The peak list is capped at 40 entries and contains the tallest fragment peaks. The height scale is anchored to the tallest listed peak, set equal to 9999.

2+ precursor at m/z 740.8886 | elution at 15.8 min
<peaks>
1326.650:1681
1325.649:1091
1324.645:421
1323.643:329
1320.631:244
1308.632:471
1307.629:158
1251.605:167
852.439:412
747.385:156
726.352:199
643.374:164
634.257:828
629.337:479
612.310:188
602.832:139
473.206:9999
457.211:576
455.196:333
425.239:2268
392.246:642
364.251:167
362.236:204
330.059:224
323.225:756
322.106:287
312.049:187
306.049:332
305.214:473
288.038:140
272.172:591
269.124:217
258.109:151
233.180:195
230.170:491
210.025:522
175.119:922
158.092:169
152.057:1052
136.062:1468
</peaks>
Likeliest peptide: [+304.2071]-STSSANPGNSVR
Probability correct: 90%
Next best: none close
Mods: a TMTpro tag on the N-terminus
Theoretical neutral mass: 1479.7602 Da
Intensity explained: 12%
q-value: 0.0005
Species: Mus musculus
Neutral mass: 1479.763 Da
Ions assigned:
<peaks>
1326.650:1681 (?)
1325.649:1091 (?)
1324.645:421 (?)
1323.643:329 (?)
1320.631:244 (?)
1308.632:471 (?)
1307.629:158 (?)
1251.605:167 (?)
852.439:412 (b(6)+)
747.385:156 (?)
726.352:199 (y(7)-NH3+)
643.374:164 (?)
634.257:828 (?)
629.337:479 (y(6)+)
612.310:188 (y(6)-NH3+)
602.832:139 (?)
473.206:9999 (?)
457.211:576 (?)
455.196:333 (?)
425.239:2268 (?)
392.246:642 (b(1)+)
364.251:167 (a(1)+)
362.236:204 (?)
330.059:224 (?)
323.225:756 (?)
322.106:287 (?)
312.049:187 (?)
306.049:332 (?)
305.214:473 (tag ion)
288.038:140 (?)
272.172:591 (?)
269.124:217 (?)
258.109:151 (?)
233.180:195 (?)
230.170:491 (?)
210.025:522 (?)
175.119:922 (y(1)+)
158.092:169 (y(1)-NH3+)
152.057:1052 (?)
136.062:1468 (?)
</peaks>

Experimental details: The sample comes from Mus musculus. The study looks for mechanisms of therapeutic escape in CRLF2-rearranged Ph-like acute lymphoblastic leukemia patient-derived xenografts treated in vivo with the JAK inhibitor ruxolitinib. Leukemia cells harvested at five treatment timepoints from two xenograft models were combined in one TMT16 phosphoproteomics pool. The pool was fractionated, and each run is one fraction. Recorded for this sample: run type: fraction series; material: leukemia cells from xenograft; health: CRLF2-rearranged Ph-like B-cell acute lymphoblastic leukemia; treatment: ruxolitinib in vivo; extract: TiO2 phosphopeptide enrichment; mixed channels: ruxolitinib 0, 3, 7, 28, 56 days in two xenograft models; fraction: 15. The enzyme used for digestion was trypsin. Instrument: Q Exactive HF, HCD.